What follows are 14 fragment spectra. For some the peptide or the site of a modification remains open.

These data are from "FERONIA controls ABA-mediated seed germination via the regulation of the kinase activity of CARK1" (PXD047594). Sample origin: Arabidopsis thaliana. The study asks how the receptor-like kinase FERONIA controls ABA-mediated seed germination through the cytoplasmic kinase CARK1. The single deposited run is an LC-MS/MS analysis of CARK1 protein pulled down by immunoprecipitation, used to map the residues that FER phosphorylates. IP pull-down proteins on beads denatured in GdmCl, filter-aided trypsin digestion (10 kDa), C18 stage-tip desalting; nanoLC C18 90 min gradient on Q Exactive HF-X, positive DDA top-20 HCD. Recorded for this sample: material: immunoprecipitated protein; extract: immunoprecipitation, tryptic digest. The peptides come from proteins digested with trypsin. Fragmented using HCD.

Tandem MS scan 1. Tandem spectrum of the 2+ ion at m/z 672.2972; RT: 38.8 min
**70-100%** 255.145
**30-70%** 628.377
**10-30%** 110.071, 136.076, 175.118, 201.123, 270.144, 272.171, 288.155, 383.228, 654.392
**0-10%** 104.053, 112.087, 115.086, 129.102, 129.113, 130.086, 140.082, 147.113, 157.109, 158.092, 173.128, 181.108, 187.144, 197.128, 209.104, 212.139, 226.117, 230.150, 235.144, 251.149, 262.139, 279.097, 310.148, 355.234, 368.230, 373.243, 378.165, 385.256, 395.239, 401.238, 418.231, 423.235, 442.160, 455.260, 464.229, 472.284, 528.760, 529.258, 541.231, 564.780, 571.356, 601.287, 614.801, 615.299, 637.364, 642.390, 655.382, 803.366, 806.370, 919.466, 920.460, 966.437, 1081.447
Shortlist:
* VYDYMAHGTMR | good, 85%
Precursor error: +0.0 ppm
Measured neutral mass: 1342.580 Da
Residues whose order the peaks leave open: V1-Y2, M5-A6, G8-M10
Fragment annotation: 104.053 = imm. M, 110.071 = imm. H, 112.087 = imm. R-NH3, 129.113 = imm. R, 136.076 = imm. Y, 157.109 = y1-H2O, 158.092 = y1-NH3, 175.118 = y1, 235.144 = a2, 378.165 = b3, 464.229 = y4, 541.231 = b4, 601.287 = y5, 803.366 = y7, 966.437 = y8, 1081.447 = y9

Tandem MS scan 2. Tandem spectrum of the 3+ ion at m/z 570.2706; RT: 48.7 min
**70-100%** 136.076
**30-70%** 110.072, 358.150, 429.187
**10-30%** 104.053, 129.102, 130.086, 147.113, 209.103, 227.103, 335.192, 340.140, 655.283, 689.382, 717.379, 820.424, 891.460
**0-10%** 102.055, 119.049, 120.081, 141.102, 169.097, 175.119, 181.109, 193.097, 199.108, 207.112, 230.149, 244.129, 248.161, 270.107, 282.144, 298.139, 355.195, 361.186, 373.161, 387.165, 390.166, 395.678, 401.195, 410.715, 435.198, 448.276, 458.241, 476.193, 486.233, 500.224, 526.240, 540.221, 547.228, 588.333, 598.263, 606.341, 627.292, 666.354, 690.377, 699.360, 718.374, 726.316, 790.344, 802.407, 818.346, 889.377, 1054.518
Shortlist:
* AREAENM(ox)AKEAYAE(-h2o)K | speculative, 15%
* AREAENM(ox)AKE(-h2o)AYAEK | speculative, 15%
The doubt is over which residue is modified.
Measured neutral mass: 1707.790 Da
Fragment annotation for the first candidate: 102.055 = imm. E, 104.053 = imm. M, 129.102 = y1-H2O, 130.086 = y1-NH3, 136.076 = imm. Y, 147.113 = y1, 282.144 = y5^2+, 410.715 = y7^2+, 486.233 = internal REAE, 802.407 = y7-H2O, 818.346 = b7, 820.424 = y7, 889.377 = b8, 891.460 = y8

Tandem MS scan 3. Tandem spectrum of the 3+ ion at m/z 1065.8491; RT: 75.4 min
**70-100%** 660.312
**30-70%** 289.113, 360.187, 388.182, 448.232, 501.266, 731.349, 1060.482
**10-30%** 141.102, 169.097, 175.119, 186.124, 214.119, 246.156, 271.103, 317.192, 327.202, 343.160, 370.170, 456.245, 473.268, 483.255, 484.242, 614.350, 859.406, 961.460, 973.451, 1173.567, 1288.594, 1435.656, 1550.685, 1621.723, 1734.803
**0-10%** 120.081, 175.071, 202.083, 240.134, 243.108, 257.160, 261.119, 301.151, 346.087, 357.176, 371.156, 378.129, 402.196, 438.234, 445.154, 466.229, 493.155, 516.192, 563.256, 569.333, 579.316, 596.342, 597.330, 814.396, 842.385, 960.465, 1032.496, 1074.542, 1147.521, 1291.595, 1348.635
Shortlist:
* SSNVLLFDDDVAK(cam)IADFDLSNQAPDMAAR | fair, 70%
Measured neutral mass: 3194.525 Da
Fragment annotation: 120.081 = imm. F, 141.102 = internal AP-CO, 169.097 = internal AP, 175.071 = b2, 175.119 = y1, 186.124 = internal NV-CO, 202.083 = internal SN, 214.119 = internal NV, 243.108 = internal NQ, 246.156 = y2, 257.160 = internal AK(cam), 261.119 = a3, 271.103 = b3-H2O, 289.113 = b3, 301.151 = internal SNV, 317.192 = y3, 327.202 = internal NVL, 346.087 = internal DDD, 357.176 = y7-H2O^2+, 360.187 = a4, 370.170 = b4-H2O, 371.156 = b4-NH3, 378.129 = internal FDD, 388.182 = b4, 445.154 = internal DDDV, 448.232 = y4, 473.268 = a5, 483.255 = b5-H2O, 484.242 = b5-NH3, 493.155 = internal FDDD, 501.266 = b5, 563.256 = y5, 596.342 = b6-H2O, 614.350 = b6, 660.312 = y6, 731.349 = y7, 842.385 = y8-NH3, 859.406 = y8, 960.465 = y17^2+, 973.451 = y9, 1060.482 = y10, 1173.567 = y11, 1288.594 = y12, 1291.595 = y23^2+, 1435.656 = y13, 1550.685 = y14, 1621.723 = y15, 1734.803 = y16

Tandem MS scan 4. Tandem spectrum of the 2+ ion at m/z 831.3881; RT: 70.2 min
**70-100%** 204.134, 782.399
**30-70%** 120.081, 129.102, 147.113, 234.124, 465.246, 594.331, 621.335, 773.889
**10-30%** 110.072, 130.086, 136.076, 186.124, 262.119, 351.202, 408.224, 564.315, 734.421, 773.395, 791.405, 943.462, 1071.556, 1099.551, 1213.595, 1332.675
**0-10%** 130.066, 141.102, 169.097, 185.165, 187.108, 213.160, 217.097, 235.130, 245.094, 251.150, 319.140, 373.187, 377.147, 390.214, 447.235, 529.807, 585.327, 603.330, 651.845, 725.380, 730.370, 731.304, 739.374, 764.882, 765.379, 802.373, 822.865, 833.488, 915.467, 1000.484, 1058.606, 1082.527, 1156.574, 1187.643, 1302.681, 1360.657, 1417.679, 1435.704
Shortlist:
* NFDES(ph)RVLGVGGFGK | firm, 98%
Precursor error: +0.4 ppm
Measured neutral mass: 1660.762 Da
Residues whose order the peaks leave open: N1-F2, E4-R6
Fragment annotation: 120.081 = imm. F, 129.102 = y1-H2O, 130.086 = y1-NH3, 147.113 = y1, 185.165 = internal VL-CO, 186.124 = y2-H2O, 187.108 = y2-NH3, 204.134 = y2, 213.160 = internal VL, 234.124 = a2, 235.130 = a2 isotope, 245.094 = b2-NH3, 262.119 = b2, 319.140 = internal GGFG, 351.202 = y3, 377.147 = b3, 390.214 = y4-H2O, 408.224 = y4, 465.246 = y5, 529.807 = y11-H3PO4^2+, 564.315 = y6, 594.331 = y12-H3PO4^2+, 621.335 = y7, 651.845 = y13-H3PO4^2+, 725.380 = y14-H3PO4^2+, 731.304 = b6-H3PO4, 734.421 = y8, 782.399 = precursor-H3PO4^2+, 833.488 = y9, 943.462 = b8-H3PO4, 1000.484 = b9-H3PO4, 1058.606 = y11-H3PO4, 1099.551 = b10-H3PO4, 1187.643 = y12-H3PO4, 1213.595 = b12-H3PO4, 1302.681 = y13-H3PO4, 1360.657 = b13-H3PO4, 1417.679 = b14-H3PO4

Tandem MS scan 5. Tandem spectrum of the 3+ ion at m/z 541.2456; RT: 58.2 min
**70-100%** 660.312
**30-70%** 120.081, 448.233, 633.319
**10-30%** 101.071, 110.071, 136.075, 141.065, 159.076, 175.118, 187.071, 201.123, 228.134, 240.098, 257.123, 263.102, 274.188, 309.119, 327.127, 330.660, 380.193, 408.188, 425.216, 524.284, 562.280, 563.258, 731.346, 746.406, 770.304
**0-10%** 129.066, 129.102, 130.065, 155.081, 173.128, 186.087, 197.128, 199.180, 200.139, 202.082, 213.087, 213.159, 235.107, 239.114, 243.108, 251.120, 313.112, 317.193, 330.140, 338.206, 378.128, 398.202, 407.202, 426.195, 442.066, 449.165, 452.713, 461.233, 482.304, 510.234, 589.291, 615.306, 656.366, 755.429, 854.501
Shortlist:
* ADFDLSNQAPDMAAR | firm, 99%
Precursor error: -3.2 ppm
Measured neutral mass: 1620.715 Da
Residues whose order the peaks leave open: A1-D2, F3-D4, L5-Q8
Fragment annotation: 101.071 = imm. Q, 120.081 = imm. F, 159.076 = a2, 175.118 = y1, 187.071 = b2, 317.193 = y3, 330.140 = internal SNQ, 330.660 = y6^2+, 378.128 = internal DFD, 448.233 = y4, 449.165 = b4, 563.258 = y5, 660.312 = y6, 731.346 = y7

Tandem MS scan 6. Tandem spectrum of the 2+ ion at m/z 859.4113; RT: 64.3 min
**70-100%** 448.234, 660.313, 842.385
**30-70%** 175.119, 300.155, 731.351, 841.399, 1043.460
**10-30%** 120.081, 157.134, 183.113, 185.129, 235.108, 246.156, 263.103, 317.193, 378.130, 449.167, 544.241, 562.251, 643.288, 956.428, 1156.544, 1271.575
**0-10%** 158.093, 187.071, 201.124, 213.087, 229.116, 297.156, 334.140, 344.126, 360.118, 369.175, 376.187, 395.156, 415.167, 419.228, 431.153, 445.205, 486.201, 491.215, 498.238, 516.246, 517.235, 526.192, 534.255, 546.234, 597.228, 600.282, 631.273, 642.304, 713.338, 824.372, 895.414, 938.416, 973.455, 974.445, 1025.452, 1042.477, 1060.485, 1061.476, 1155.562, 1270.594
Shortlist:
* IADFN(deam)LSNQAPDNAAR | tentative, 55%
Measured neutral mass: 1716.808 Da
Fragment annotation: 120.081 = imm. F, 157.134 = a2, 158.093 = y1-NH3, 175.119 = y1, 185.129 = b2, 246.156 = y2, 297.156 = internal QAP, 300.155 = b3, 317.193 = y3, 334.140 = internal ADF, 376.187 = internal FN(deam)L, 378.130 = internal DFN(deam), 449.167 = internal ADFN(deam), 491.215 = internal DFN(deam)L, 534.255 = a5, 544.241 = b5-H2O, 562.251 = b5

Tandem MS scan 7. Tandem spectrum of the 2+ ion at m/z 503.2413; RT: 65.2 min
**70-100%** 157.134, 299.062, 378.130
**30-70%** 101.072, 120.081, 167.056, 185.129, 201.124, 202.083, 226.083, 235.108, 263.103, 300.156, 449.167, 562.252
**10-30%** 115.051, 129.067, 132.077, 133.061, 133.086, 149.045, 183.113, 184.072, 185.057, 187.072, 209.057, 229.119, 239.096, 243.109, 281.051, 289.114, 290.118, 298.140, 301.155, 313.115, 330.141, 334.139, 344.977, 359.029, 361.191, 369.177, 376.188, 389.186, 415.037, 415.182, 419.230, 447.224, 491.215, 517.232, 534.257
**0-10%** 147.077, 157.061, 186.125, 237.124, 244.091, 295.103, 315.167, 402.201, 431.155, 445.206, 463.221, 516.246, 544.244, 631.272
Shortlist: unidentified
Measured neutral mass: 1004.468 Da

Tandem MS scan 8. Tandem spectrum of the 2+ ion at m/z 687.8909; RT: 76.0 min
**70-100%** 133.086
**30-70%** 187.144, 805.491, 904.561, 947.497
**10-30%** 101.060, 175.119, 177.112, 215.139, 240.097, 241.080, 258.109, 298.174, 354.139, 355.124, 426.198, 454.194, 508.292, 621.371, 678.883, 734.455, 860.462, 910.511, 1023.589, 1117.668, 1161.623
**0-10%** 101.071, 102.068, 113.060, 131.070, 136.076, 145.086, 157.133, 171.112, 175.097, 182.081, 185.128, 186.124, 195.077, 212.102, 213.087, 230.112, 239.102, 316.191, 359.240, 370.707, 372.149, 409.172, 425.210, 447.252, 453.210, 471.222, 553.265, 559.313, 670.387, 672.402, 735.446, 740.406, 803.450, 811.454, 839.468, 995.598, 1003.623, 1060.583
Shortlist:
* LRQENVVALLGY | good, 85%
Precursor error: +0.4 ppm
Measured neutral mass: 1373.767 Da
Residues whose order the peaks leave open: L1-N5
Fragment annotation: 101.071 = imm. Q, 136.076 = imm. Y, 182.081 = y1, 239.102 = y2, 370.707 = b6^2+, 447.252 = b8-NH3^2+, 678.883 = precursor-H2O^2+, 734.455 = y7, 740.406 = b6, 839.468 = b7, 910.511 = b8, 995.598 = a9, 1023.589 = b9

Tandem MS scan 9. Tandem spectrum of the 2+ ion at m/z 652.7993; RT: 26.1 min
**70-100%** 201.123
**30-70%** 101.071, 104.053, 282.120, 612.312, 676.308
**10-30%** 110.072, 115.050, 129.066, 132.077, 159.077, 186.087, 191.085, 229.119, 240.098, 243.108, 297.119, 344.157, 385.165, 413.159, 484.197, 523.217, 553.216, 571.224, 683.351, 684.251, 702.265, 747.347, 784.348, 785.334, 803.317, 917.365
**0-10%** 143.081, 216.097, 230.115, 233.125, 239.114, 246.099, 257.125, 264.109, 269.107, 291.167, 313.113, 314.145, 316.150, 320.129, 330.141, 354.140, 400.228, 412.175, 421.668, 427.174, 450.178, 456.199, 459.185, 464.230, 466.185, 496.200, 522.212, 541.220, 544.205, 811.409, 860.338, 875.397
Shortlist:
* DLSNQAPDM(ox)AAR | good, 85%
Precursor error: +1.1 ppm
Measured neutral mass: 1303.584 Da
Residues whose order the peaks leave open: D1-L2, P7-D8, M9-R12
Fragment annotation: 101.071 = imm. Q, 104.053 = imm. M, 201.123 = a2, 229.119 = b2, 314.145 = internal NQA, 316.150 = b3, 330.141 = y6-NH3^2+, 400.228 = y4-CH4SO, 464.230 = y4, 541.220 = b5-NH3, 612.312 = y6-CH4SO, 676.308 = y6, 683.351 = y7-CH4SO, 747.347 = y7, 811.409 = y8-CH4SO, 875.397 = y8

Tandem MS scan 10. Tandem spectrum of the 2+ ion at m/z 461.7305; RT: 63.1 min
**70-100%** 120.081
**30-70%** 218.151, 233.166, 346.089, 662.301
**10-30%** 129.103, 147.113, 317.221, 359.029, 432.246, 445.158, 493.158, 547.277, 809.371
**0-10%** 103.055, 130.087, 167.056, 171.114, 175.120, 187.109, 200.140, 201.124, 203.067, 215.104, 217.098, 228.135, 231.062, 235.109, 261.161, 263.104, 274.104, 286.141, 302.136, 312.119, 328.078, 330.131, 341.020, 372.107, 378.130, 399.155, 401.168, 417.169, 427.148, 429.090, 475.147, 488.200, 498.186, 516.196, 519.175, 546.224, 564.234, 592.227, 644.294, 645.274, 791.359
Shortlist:
* LFDDDVAK | firm, 99%
Precursor error: +2.3 ppm
Measured neutral mass: 921.446 Da
Residues whose order the peaks leave open: none
Fragment annotation: 120.081 = imm. F, 129.103 = y1-H2O, 130.087 = y1-NH3, 147.113 = y1, 171.114 = internal VA, 187.109 = internal DV-CO, 200.140 = y2-H2O, 201.124 = y2-NH3, 203.067 = internal DD-CO, 215.104 = internal DV, 218.151 = y2, 231.062 = internal DD, 233.166 = a2, 235.109 = internal FD-CO, 261.161 = b2, 263.104 = internal FD, 286.141 = internal DVA, 317.221 = y3, 330.131 = internal DDV, 346.089 = internal DDD, 378.130 = internal FDD, 401.168 = internal DDVA, 432.246 = y4, 445.158 = internal DDDV, 493.158 = internal FDDD, 547.277 = y5, 644.294 = y6-H2O, 645.274 = y6-NH3, 662.301 = y6, 791.359 = y7-H2O, 809.371 = y7

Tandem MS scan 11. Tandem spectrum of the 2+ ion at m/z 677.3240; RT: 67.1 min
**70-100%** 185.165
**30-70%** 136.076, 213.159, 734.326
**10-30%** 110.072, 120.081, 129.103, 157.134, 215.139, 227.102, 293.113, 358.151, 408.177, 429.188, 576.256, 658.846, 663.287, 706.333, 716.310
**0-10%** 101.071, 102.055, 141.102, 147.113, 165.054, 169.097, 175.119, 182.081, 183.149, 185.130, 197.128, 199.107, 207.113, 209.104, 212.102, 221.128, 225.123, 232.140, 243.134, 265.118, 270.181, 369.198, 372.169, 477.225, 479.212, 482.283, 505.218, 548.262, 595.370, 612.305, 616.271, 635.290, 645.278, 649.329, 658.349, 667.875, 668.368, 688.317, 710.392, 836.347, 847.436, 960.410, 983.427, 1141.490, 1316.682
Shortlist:
* VLGTFGYHAPEY | firm, 99%
Precursor error: -4.9 ppm
Measured neutral mass: 1352.633 Da
Residues whose order the peaks leave open: V1-L2, G6-Y7, P10-E11
Fragment annotation: 102.055 = imm. E, 110.072 = imm. H, 120.081 = imm. F, 136.076 = imm. Y, 141.102 = internal AP-CO, 169.097 = internal AP, 182.081 = y1, 185.165 = a2, 199.107 = internal PE-CO, 209.104 = internal HA, 213.159 = b2, 227.102 = internal PE, 270.181 = b3, 293.113 = y2-H2O, 358.151 = internal GYH, 372.169 = internal YHA, 408.177 = y3, 429.188 = internal GYHA, 479.212 = y4, 505.218 = internal FGYH, 616.271 = y5, 836.347 = y7, 983.427 = y8, 1141.490 = y10

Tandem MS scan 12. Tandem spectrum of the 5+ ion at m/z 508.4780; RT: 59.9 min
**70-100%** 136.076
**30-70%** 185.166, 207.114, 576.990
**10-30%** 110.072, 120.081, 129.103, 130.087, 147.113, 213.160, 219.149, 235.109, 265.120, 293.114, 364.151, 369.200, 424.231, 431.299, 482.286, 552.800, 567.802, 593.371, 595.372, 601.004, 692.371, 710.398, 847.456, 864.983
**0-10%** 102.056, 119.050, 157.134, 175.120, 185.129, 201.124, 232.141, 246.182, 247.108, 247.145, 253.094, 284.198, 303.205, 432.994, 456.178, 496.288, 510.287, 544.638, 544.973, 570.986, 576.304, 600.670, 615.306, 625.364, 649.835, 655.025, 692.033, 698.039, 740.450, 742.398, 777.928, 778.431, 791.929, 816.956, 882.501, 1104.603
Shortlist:
* VLAYEYAPN(deam)GSLHDILHGRKGVK | good, 85%
Precursor error: +5.7 ppm
Measured neutral mass: 2537.354 Da
Residues whose order the peaks leave open: V1-L2, N9-R19
Fragment annotation: 102.056 = imm. E, 110.072 = imm. H, 129.103 = y1-H2O, 130.087 = y1-NH3, 136.076 = imm. Y, 147.113 = y1, 157.134 = internal LA-CO, 185.129 = internal LA, 185.166 = a2, 201.124 = internal SL, 207.114 = internal AY-CO, 213.160 = b2, 235.109 = internal AY, 246.182 = y2, 253.094 = internal HD, 265.120 = internal YE-CO, 284.198 = b3, 293.114 = internal YE, 303.205 = y3, 364.151 = internal AYE, 431.299 = y4, 456.178 = internal YEY, 544.638 = y15^3+, 544.973 = y15^3+ isotope, 576.304 = b5, 576.990 = y16^3+, 600.670 = y17^3+, 601.004 = y17^3+ isotope, 655.025 = y18^3+, 698.039 = y19^3+, 864.983 = y16^2+

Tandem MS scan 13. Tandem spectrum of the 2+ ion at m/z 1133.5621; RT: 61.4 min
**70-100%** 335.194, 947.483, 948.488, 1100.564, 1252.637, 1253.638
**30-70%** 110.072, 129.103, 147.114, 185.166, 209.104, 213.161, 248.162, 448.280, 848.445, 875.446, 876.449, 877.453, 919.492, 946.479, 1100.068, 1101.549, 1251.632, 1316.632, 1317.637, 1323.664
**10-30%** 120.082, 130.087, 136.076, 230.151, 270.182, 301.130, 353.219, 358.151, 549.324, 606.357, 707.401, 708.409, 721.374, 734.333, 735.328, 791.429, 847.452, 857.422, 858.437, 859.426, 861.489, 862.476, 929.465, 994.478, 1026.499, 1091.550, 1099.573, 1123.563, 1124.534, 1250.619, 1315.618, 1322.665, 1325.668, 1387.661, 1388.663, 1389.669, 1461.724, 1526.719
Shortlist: unidentified
Measured neutral mass: 2265.110 Da

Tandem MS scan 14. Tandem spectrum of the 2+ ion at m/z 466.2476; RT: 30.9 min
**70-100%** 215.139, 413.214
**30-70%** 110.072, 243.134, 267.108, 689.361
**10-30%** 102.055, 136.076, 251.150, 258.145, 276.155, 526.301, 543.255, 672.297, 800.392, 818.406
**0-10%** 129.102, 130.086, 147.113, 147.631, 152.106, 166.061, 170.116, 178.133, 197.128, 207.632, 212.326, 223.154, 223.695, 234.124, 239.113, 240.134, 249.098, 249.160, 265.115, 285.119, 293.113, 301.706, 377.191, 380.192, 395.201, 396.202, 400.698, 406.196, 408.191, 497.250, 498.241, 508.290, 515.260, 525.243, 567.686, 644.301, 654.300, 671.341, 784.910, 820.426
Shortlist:
* LEYLHEK | firm, 99%
Precursor error: -0.5 ppm
Measured neutral mass: 930.481 Da
Residues whose order the peaks leave open: none
Fragment annotation: 102.055 = imm. E, 110.072 = imm. H, 129.102 = y1-H2O, 130.086 = y1-NH3, 136.076 = imm. Y, 147.113 = y1, 215.139 = a2, 223.154 = internal LH-CO, 239.113 = internal HE-CO, 243.134 = b2, 249.098 = internal HE-H2O, 251.150 = internal LH, 258.145 = y2-H2O, 265.115 = internal EY-CO, 267.108 = internal HE, 276.155 = y2, 293.113 = internal EY, 380.192 = internal LHE, 395.201 = y3-H2O, 400.698 = y6-H2O^2+, 406.196 = b3, 413.214 = y3, 508.290 = y4-H2O, 526.301 = y4, 543.255 = internal EYLH, 689.361 = y5, 800.392 = y6-H2O, 818.406 = y6